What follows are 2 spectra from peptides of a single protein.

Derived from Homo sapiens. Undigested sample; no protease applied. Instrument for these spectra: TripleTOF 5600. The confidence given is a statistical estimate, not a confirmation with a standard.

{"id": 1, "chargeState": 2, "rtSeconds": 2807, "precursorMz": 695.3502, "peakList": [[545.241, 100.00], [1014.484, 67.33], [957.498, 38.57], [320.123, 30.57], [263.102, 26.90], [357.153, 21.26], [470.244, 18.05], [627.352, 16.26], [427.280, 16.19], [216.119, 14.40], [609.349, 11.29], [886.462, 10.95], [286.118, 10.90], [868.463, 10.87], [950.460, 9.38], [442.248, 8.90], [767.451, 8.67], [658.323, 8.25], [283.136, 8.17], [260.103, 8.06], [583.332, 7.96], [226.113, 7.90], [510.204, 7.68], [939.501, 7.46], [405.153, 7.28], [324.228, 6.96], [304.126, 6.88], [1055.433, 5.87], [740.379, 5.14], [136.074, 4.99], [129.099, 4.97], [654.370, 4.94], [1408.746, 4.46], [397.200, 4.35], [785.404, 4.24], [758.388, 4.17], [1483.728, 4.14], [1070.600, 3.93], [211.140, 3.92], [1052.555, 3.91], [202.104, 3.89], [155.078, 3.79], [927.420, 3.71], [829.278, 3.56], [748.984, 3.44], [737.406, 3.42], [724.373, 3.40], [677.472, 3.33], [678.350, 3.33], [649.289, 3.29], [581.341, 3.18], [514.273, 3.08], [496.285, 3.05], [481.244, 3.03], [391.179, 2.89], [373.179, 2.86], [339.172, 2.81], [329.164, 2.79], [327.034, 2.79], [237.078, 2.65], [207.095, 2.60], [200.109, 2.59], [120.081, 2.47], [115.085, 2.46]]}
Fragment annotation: y3+ +PM[Oxidation]G at 320.123, b3+ +MAT at 304.126, b5+ +PL at 514.273, b6+ +L at 627.352, b7+ +M at 758.388, b8+ +Q at 886.462, b9+ +A at 957.498, b10+ +L at 1070.600, b3-H2O+ at 286.118, b6-H2O+ at 609.349, b7-H2O+ at 740.379, b8-H2O+ at 868.463, b9-H2O+ at 939.501, b10-H2O+ at 1052.555, internal PLL at 324.228, internal PLLMQ at 583.332, internal PLLMQA at 654.370
Possible sequences:
1. MATPLLMQALPM[Oxidation]G - 98%

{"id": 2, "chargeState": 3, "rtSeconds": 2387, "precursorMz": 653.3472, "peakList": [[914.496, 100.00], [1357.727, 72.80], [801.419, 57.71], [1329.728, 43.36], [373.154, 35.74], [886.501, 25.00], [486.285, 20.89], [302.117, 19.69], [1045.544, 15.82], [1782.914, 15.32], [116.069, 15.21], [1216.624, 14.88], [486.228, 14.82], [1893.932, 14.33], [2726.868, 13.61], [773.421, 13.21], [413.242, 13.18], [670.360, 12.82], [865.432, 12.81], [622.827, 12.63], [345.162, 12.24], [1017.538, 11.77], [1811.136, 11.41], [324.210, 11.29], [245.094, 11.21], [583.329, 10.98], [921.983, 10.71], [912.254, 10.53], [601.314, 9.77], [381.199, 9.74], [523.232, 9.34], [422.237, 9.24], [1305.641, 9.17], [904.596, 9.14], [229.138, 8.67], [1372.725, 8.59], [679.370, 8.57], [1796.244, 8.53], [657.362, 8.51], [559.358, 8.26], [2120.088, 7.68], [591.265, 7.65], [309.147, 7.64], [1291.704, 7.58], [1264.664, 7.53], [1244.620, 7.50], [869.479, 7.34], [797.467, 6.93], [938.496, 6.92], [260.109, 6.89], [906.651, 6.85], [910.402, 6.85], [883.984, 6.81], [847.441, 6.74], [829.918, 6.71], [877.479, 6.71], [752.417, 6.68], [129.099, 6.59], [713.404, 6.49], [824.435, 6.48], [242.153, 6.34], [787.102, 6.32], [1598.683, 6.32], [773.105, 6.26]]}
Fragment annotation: y1+ +P at 116.069, y6+ at 601.314, b5+ at 591.265, b7+ +PL at 801.419, b8+ +L at 914.496, b9+ +M at 1045.544, b11+ +QA at 1244.620, b11++ at 622.827, b12+ +L at 1357.727, b12++ at 679.370, b15++ +PM[Oxidation]G at 829.918, b16++ +A at 865.432, b17++ +L at 921.983, b12-H2O++ at 670.360, a7+ at 773.421, a8+ at 886.501, a9+ at 1017.538, a12+ at 1329.728, internal GAL at 242.153, internal PM[Oxidation]G at 302.117, internal PM[Oxidation]GA at 373.154, internal LLMQ at 486.285, internal PLLMQ at 583.329
Possible sequences:
1. MRMATPLLMQALPM[Oxidation]GALP - 98%

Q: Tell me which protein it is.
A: HLA class II histocompatibility antigen gamma chain (CD74, P04233).

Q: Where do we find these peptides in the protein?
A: MRMATPLLMQALPMGALP (107-124), MATPLLMQALPMG (109-121).

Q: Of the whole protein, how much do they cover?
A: The coverage comes to 18 of 296 residues, or 6%.